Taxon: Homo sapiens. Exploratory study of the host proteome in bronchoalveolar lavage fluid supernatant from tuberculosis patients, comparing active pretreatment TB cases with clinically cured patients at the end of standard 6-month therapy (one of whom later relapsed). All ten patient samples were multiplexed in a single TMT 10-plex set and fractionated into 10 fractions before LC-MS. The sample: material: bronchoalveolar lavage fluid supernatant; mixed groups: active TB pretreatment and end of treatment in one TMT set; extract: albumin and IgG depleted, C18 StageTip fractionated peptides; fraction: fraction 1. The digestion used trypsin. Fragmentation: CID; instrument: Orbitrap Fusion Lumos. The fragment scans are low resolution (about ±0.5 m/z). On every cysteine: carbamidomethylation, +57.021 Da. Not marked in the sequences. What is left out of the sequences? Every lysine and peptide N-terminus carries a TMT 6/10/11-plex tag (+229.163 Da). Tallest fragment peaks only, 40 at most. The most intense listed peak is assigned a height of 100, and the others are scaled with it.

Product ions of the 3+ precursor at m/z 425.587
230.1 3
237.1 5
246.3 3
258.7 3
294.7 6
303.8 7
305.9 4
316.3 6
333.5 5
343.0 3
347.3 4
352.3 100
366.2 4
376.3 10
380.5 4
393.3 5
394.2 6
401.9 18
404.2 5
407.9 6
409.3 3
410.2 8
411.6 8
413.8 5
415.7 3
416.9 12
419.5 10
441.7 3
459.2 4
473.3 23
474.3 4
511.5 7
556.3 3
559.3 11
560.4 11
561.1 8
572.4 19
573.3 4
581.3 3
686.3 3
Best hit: SRDDVPK
Conf.: very likely
Explained intensity: 55% | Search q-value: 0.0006 | From protein: All-trans-retinol dehydrogenase [NAD(+)] ADH7 (ADH7, P40394) | Residues: 336-342 | Protein's organism: Homo sapiens | Order not fixed by the main ion series: S1-D4, V5-P6
Assignments:
- b4++, 352.3
- y2 or b2, 473.3
- y3, 572.4
- y5++ or b5++, 401.9
- a3, 560.4
- y1, 376.3
- precursor-H2O+++, 419.5
- y3 M+1, 573.3